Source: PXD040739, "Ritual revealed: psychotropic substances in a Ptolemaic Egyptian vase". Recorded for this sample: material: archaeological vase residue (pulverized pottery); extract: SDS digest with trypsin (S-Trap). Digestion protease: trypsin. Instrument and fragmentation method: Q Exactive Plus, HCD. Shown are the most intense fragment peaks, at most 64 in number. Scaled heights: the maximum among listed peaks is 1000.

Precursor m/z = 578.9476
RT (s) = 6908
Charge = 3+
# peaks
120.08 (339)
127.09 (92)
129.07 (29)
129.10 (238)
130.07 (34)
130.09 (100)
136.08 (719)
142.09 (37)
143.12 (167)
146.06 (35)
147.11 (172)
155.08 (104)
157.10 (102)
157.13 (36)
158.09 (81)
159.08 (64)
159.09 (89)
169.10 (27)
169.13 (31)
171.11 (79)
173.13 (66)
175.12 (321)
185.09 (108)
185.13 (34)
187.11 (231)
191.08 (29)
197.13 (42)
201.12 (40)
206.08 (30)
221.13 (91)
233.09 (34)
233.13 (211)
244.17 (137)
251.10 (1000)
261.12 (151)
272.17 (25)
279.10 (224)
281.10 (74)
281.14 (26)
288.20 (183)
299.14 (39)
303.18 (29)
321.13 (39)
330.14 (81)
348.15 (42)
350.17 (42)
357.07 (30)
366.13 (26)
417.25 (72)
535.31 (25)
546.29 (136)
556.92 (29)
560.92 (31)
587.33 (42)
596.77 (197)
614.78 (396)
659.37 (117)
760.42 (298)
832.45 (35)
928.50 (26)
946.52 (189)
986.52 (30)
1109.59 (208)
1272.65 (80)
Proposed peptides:
1) DYSPYYK(+58.01)TIEELR, 75%
2) none of these, 25%
Labelled peaks:
- Y immonium, 136.08
- internal SP-CO, 157.10
- y1-NH3, 158.09
- y1, 175.12
- internal SP, 185.09
- internal PY-CO, 233.13
- a2, 251.10
- internal PY, 261.12
- b2, 279.10
- y2, 288.20
- internal YSP-H2O, 330.14
- internal YSP, 348.15
- internal YK(+58.01), 350.17
- b3, 366.13
- y3, 417.25
- y4, 546.29
- y5, 659.37
- y6, 760.42
- y7-H2O, 928.50
- y7, 946.52
- y8, 1109.59
- y9, 1272.65